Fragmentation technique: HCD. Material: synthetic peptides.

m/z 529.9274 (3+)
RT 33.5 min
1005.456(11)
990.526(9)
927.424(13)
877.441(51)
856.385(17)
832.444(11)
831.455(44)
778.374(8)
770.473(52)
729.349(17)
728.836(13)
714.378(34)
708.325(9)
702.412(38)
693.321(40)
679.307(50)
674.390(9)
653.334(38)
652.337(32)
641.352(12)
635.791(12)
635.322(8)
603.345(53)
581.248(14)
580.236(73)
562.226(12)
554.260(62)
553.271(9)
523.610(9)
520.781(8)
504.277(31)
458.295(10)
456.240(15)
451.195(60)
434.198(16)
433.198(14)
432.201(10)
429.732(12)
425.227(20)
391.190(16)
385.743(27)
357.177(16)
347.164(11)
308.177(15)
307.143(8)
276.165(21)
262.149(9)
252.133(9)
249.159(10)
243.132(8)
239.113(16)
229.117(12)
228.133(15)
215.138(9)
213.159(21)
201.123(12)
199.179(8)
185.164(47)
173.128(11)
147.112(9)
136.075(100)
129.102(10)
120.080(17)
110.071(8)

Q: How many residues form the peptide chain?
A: A total of 14 residues.

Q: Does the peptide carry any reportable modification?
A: Yes, it bears carbamidomethylation on C13.

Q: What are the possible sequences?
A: LVSYTPAYLEGSC[Carbamidomethyl]K
Reliability: 99%

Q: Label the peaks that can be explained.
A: 147.11 y1 | 307.14 y2 | 451.20 y4 | 580.24 y5 | 693.32 y6 | 347.16 y6++ | 856.39 y7 | 927.42 y8 | 213.16 b2 | 129.10 y1-H2O | 562.23 y5-H2O | 554.26 y10-H2O++ | 635.79 y11-H2O++ | 679.31 y12-H2O++ | 728.84 y13-H2O++ | 714.38 b7-H2O | 877.44 b8-H2O | 990.53 b9-H2O | 185.16 a2 | 215.14 LE-CO internal | 243.13 LE internal | 136.08 imm. Y

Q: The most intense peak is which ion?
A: The peak at m/z 136.075 comes from imm. Y, that is, the immonium ion of tyrosine.

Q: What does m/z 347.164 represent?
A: At m/z 347.164 the ion is y6++, which denotes the last 6 residues (LEGSCK), charge 2+.

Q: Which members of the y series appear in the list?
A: y1, y2, y4, y5, y6, y7 and y8.